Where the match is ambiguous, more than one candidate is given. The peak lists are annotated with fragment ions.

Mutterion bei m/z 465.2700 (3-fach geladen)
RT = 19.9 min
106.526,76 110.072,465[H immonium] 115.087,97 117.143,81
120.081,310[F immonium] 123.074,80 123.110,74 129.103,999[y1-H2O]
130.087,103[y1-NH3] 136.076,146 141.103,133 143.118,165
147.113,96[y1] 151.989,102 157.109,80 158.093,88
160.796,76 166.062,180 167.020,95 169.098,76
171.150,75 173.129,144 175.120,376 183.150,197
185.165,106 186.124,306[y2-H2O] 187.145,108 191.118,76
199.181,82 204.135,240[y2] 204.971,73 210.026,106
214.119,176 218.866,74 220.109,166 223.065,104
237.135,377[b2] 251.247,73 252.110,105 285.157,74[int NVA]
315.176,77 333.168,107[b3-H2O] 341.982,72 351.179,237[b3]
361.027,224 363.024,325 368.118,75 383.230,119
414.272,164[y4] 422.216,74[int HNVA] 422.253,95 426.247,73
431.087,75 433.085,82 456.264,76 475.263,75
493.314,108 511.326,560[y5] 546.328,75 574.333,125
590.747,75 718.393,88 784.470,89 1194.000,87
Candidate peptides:
1) VHNVAFSKPPIGK 0.99
Modified residues: none | Elemental formula: C65H104N18O16 | Calculated monoisotopic mass: 1392.7878 Da | Matched intensity: 42% | Backbone bonds with an ion: 6 of 12 | Neutral mass: 1392.788 Da

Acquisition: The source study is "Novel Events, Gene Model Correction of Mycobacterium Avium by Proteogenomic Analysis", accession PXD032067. Source organism: Mycobacterium avium 104. Recorded for this sample: strain: 104 (cyan fluorescent protein plasmid); material: cells (cell pellet lysate); medium: 7H9 with albumin dextrose catalase, glycerol, Tween80, kanamycin; time: mid-log phase. The protein sample was treated with trypsin for digestion. The instrument used was Orbitrap Fusion.